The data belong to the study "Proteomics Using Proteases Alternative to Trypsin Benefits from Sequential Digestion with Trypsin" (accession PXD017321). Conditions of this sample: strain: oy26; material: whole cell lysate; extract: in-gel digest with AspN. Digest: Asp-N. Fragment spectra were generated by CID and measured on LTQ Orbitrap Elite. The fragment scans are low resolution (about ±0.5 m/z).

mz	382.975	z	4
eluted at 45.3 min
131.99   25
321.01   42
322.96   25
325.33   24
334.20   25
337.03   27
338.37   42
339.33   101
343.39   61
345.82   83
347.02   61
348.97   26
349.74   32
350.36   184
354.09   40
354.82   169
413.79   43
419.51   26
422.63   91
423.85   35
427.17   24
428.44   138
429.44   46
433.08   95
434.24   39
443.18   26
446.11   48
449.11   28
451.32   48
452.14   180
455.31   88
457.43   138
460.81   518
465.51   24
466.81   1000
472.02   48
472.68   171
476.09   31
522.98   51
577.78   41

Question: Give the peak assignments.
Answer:
mz,ion
131.99,y1+
339.33,b3-H2O+
422.63,y7++
433.08,b11+++
460.81,b12-H2O+++
466.81,b12+++
522.98,y9++

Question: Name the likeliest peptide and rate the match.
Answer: DKLKAERERGITI
Chance of being right: 0.99

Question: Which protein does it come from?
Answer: Elongation factor 1-alpha-A (tef101, P0CT53), residues 61 to 73; number of other genes with the same peptide: 1.